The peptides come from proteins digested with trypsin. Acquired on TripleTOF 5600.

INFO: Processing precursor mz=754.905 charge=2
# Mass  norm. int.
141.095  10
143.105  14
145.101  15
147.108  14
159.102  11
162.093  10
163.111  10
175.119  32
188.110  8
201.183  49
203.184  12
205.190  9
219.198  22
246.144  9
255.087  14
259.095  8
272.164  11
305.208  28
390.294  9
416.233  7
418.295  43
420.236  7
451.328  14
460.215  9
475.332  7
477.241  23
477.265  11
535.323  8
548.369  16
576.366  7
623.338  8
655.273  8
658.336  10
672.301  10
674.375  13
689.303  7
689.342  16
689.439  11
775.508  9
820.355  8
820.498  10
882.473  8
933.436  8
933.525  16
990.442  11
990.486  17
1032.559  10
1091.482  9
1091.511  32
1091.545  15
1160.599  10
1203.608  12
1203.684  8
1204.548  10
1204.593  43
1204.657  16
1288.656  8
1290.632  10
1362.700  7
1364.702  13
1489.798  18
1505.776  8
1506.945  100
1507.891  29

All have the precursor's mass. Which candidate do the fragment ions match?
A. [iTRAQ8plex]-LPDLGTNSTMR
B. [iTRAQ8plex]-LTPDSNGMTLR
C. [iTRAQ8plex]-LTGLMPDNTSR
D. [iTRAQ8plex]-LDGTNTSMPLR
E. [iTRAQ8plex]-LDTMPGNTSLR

[iTRAQ8plex]-LTGLMPDNTSR, choice C. Count of matched b and y ions: 3 for A, 4 for B, 11 for C, 3 for D and 3 for E.

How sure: 99%
What each peak is:
- 175.119: y1
- 390.294: a1
- 418.295: b1
- 460.215: y4-NH3
- 477.241: y4
- 548.369: a3
- 576.366: b3
- 672.301: y6-NH3
- 689.439: b4
- 820.355: y7
- 820.498: b5
- 933.436: y8
- 990.486: y9
- 1032.559: b7
- 1091.511: y10